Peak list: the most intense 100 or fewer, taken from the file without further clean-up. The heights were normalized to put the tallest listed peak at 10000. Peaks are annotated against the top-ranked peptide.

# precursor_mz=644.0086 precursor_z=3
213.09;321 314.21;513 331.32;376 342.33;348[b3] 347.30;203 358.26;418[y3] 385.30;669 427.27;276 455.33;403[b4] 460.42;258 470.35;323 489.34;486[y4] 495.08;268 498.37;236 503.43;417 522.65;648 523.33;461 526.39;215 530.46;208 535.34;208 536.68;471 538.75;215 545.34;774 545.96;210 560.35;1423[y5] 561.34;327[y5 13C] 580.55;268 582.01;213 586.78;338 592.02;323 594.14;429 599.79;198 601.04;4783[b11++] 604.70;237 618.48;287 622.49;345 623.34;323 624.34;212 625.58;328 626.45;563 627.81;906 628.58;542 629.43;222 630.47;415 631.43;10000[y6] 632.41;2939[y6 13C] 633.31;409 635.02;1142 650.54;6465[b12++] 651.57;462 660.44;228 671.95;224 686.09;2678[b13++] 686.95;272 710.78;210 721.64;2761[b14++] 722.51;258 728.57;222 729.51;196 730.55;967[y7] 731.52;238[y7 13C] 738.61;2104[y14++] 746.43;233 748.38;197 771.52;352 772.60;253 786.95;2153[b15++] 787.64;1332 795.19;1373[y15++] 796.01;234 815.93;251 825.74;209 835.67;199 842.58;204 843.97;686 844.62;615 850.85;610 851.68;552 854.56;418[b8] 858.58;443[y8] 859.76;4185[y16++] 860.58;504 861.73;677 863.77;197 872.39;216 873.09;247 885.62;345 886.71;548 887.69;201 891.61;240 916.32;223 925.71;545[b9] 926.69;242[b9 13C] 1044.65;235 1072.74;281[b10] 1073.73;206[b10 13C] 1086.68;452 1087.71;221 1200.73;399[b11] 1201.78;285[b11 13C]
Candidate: VLELGKDVAM[Oxidation]QVAAMNPK
Estimated probability: 99%
Competing matches: nothing close
Modified residues: oxidation on M10
Molecular formula: C83H144N22O26S2
Monoisotopic mass: 1929.0064 Da
Matched intensity: 63%
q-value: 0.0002
Protein match: Elongation factor Ts (tsf, Q185S9)
Neutral mass: 1929.004 Da
Order taken from the database: V1-L2, G5-V8, N16-K18

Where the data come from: Derived from Clostridioides difficile 630. The sample: strain: 630Δerm; material: cells; extract: cytosolic protein fraction; medium: brain heart infusion (BHI) complex medium; time: late exponential phase; internal standard: 15N-labelled cells grown on 15N-CDCM. The proteins had been digested by trypsin. How were the spectra acquired? On LTQ Orbitrap Velos, using CID. Fragments were measured at unit resolution, so match them within 0.5 m/z.